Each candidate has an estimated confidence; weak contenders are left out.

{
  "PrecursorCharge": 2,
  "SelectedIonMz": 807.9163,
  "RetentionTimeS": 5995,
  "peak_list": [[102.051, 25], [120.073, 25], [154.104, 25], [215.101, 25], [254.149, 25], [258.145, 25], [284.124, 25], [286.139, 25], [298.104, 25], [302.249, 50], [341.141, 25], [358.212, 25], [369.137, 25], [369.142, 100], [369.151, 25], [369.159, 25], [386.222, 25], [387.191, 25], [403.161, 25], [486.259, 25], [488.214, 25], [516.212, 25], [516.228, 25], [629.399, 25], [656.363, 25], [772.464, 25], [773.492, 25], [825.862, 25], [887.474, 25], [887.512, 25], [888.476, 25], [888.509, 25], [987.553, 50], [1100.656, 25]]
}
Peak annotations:
y7: 772.464
y8: 887.474
b3: 298.104
b4: 369.142
b5: 516.212
y2-H2O: 258.145
y3-NH3: 387.191
a5: 488.214
y8 iso1: 888.476
Top candidate: (pyro)-QDAAFLVDLAALQEK, 90%
Modifications: cyclisation to pyroglutamate on the N-terminus; Precursor mass error: -7.5 ppm; Backbone bonds with an ion: 5 of 14; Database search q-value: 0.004; Protein: ACT domain-containing protein (CHLRE_18g749447v5, A0A2K3CNJ5); Observed mass: 1613.818 Da; Stretches of unproven order: Q1-A3, L6-V7, L9-K15

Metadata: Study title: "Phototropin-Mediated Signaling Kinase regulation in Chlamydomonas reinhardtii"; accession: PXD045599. The sample originates from Chlamydomonas reinhardtii. Digested with trypsin. MS instrument: TripleTOF 5600.